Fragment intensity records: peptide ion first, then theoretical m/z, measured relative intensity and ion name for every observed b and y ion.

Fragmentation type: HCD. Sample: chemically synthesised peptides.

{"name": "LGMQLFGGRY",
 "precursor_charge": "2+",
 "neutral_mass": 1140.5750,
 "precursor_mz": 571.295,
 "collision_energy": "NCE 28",
 "peakList": [[599.29,100,"y5+"],[712.38,64,"y6+"],[452.23,55,"y4+"],[840.44,30,"y7+"],[430.21,27,"b4+"],[1028.50,20,"y9+"],[543.30,14,"b5+"],[486.24,12,"y8++"],[302.15,8,"b3+"],[171.11,7,"b2+"],[395.20,6,"y3+"],[420.72,6,"y7++"],[480.76,5,"b9++"],[971.48,5,"y8+"],[690.36,4,"b6+"],[300.15,3,"y5++"],[182.08,1,"y1+"],[338.18,1,"y2+"]]}

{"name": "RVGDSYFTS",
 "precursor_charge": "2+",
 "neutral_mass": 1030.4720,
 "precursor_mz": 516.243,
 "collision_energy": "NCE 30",
 "peakList": [[825.39,100,"b7+"],[678.32,93,"b6+"],[207.10,62,"y2+"],[463.72,20,"b8++"],[515.26,17,"b5+"],[106.05,15,"y1+"],[428.23,12,"b4+"],[926.44,11,"b8+"],[413.20,3,"b7++"],[354.17,2,"y3+"]]}

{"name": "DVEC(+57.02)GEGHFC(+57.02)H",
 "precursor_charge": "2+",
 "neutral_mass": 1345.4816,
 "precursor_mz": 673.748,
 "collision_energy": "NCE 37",
 "peakList": [[156.08,100,"y1+"],[215.10,46,"b2+"],[463.18,29,"y3+"],[316.11,26,"y2+"],[843.32,25,"y7+"],[657.26,24,"y5+"],[502.18,17,"y8++"],[1003.35,15,"y8+"],[600.23,14,"y4+"],[344.15,12,"b3+"],[1132.39,7,"y9+"],[422.16,5,"y7++"],[786.30,5,"y6+"],[329.13,2,"y5++"],[566.70,2,"y9++"]]}

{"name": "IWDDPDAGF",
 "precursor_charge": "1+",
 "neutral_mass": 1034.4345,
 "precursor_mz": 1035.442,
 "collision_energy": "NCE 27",
 "peakList": [[506.22,100,"y5+"],[813.34,27,"b7+"],[530.22,16,"b4+"],[870.36,16,"b8+"],[300.17,15,"b2+"],[621.25,15,"y6+"],[415.20,6,"b3+"],[742.30,6,"b6+"],[922.36,6,"y8+"],[294.14,5,"y3+"],[736.28,3,"y7+"],[166.09,2,"y1+"]]}

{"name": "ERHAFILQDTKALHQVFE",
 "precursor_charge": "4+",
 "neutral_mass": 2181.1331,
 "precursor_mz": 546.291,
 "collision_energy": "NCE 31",
 "peakList": [[295.13,100,"y2+"],[596.99,62,"b15+++"],[148.06,54,"y1+"],[377.70,47,"b6++"],[555.79,44,"b9++"],[554.30,43,"b14+++"],[641.32,39,"b5+"],[321.16,36,"b5++"],[434.25,31,"b7++"],[754.40,31,"b6+"],[494.25,30,"b4+"],[830.95,29,"b14++"],[423.21,23,"b3+"],[498.27,23,"b8++"],[536.79,16,"y9++"],[247.63,15,"b4++"],[630.01,15,"b16+++"],[867.48,12,"b7+"],[714.88,11,"y12++"],[212.11,9,"b3++"],[286.15,8,"b2+"],[762.42,7,"b13++"],[659.31,6,"y5+"],[606.31,5,"b10++"],[658.34,5,"y11++"],[705.88,5,"b12++"],[771.42,5,"y13++"],[522.26,4,"y4+"],[843.44,4,"y7+"],[394.20,3,"y3+"],[670.36,3,"b11++"],[894.98,3,"b15++"],[1110.57,3,"b9+"],[594.31,2,"y10++"],[679.03,2,"b17+++"],[844.95,2,"y14++"],[995.54,2,"b8+"],[447.24,1,"b11+++"],[486.27,1,"y8++"],[508.62,1,"b13+++"],[971.53,1,"y8+"],[1072.58,1,"y9+"]]}

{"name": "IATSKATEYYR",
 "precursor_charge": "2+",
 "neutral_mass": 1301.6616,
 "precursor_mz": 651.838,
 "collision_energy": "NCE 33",
 "peakList": [[802.37,100,"y6+"],[559.78,48,"y9++"],[731.34,46,"y5+"],[595.30,44,"y10++"],[185.13,40,"b2+"],[1017.50,33,"y8+"],[1118.55,30,"y9+"],[930.47,26,"y7+"],[509.25,18,"y8++"],[465.74,17,"y7++"],[501.25,15,"y3+"],[175.12,14,"y1+"],[286.18,13,"b3+"],[630.29,12,"y4+"],[1189.58,7,"y10+"],[338.18,6,"y2+"],[572.34,6,"b6+"],[373.21,3,"b4+"],[564.78,3,"b10++"],[251.16,1,"b5++"],[673.39,1,"b7+"]]}

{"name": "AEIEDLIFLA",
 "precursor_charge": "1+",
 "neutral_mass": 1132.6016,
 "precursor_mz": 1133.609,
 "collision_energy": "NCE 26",
 "peakList": [[671.32,100,"b6+"],[558.24,57,"b5+"],[784.41,51,"b7+"],[931.48,41,"b8+"],[314.17,14,"b3+"],[1044.56,9,"b9+"],[201.09,7,"b2+"],[203.14,5,"y2+"],[443.21,5,"b4+"]]}

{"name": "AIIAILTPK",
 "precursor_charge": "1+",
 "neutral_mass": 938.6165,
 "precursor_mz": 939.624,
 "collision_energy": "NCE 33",
 "peakList": [[369.25,100,"b4+"],[482.33,53,"b5+"],[298.21,46,"b3+"],[244.17,22,"y2+"],[345.21,18,"y3+"],[185.13,15,"b2+"],[595.42,12,"b6+"],[458.30,7,"y4+"],[696.47,6,"b7+"],[571.38,5,"y5+"],[642.42,4,"y6+"],[147.11,3,"y1+"],[755.50,2,"y7+"]]}

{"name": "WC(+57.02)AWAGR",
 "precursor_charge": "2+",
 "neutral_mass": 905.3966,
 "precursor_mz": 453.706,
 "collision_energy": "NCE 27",
 "peakList": [[560.29,100,"y5+"],[720.32,62,"y6+"],[489.26,32,"y4+"],[303.18,27,"y3+"],[347.12,17,"b2+"],[232.14,12,"y2+"],[418.15,6,"b3+"],[175.12,4,"y1+"],[360.67,2,"y6++"],[245.13,1,"y4++"]]}

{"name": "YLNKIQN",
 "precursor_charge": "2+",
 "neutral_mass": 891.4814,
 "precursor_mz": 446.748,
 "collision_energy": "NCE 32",
 "peakList": [[616.34,100,"y5+"],[133.06,39,"y1+"],[729.43,31,"y6+"],[277.15,29,"b2+"],[502.30,25,"y4+"],[261.12,23,"y2+"],[374.20,20,"y3+"],[632.38,11,"b5+"],[391.20,10,"b3+"],[519.29,8,"b4+"]]}

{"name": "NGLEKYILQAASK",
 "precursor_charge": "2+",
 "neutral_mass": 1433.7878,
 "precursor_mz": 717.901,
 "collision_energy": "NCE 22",
 "peakList": [[893.51,100,"y8+"],[1021.60,66,"y9+"],[1150.65,65,"y10+"],[414.20,61,"b4+"],[285.16,60,"b3+"],[234.14,52,"y2+"],[617.36,41,"y6+"],[730.45,40,"y7+"],[376.22,36,"y4+"],[1201.66,36,"b11+"],[660.88,33,"y12++"],[147.11,30,"y1+"],[705.36,30,"b6+"],[818.44,29,"b7+"],[305.18,25,"y3+"],[931.52,25,"b8+"],[542.29,24,"b5+"],[632.37,23,"y11++"],[504.28,20,"y5+"],[575.83,20,"y10++"],[1059.58,18,"b9+"],[565.81,16,"b10++"],[1130.62,14,"b10+"],[172.07,13,"b2+"]]}

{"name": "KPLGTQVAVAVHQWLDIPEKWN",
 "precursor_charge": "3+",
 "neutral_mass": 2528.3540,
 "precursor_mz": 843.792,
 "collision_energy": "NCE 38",
 "peakList": [[665.39,100,"b13++"],[872.48,92,"b16++"],[1064.65,92,"b11+"],[601.36,88,"b12++"],[965.58,64,"b10+"],[447.24,56,"y3+"],[226.15,52,"b2+"],[673.33,52,"y5+"],[133.06,48,"y1+"],[795.47,48,"b8+"],[339.24,36,"b3+"],[1201.71,36,"b12+"],[319.14,32,"y2+"],[894.54,32,"b9+"],[724.44,24,"b7+"],[758.43,24,"b14++"],[625.37,20,"b6+"],[814.97,20,"b15++"],[396.26,16,"b4+"],[786.41,12,"y6+"],[929.02,12,"b17++"],[977.55,8,"b18++"]]}

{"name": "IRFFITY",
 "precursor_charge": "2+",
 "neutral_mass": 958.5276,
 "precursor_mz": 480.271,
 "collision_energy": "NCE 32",
 "peakList": [[182.08,100,"y1+"],[677.41,72,"b5+"],[564.33,69,"b4+"],[283.13,49,"y2+"],[778.46,35,"b6+"],[389.73,10,"b6++"],[270.19,9,"b2+"],[417.26,8,"b3+"]]}

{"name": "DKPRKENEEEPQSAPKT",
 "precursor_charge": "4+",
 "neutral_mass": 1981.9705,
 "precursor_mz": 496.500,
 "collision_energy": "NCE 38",
 "peakList": [[345.21,100,"y3+"],[628.30,79,"b10++"],[503.28,58,"y5+"],[563.78,34,"b9++"],[676.83,24,"b11++"],[248.16,19,"y2+"],[120.07,18,"y1+"],[244.13,15,"b2+"],[416.25,15,"y4+"],[499.26,15,"b8++"],[364.70,7,"y7++"],[173.11,5,"y3++"],[523.25,5,"b13+++"],[728.39,5,"y7+"],[1255.59,5,"b10+"],[419.20,4,"b10+++"],[451.55,4,"b11+++"],[631.34,4,"y6+"],[740.85,4,"b12++"],[868.46,4,"b7+"],[1126.55,4,"b9+"],[434.74,3,"b7++"]]}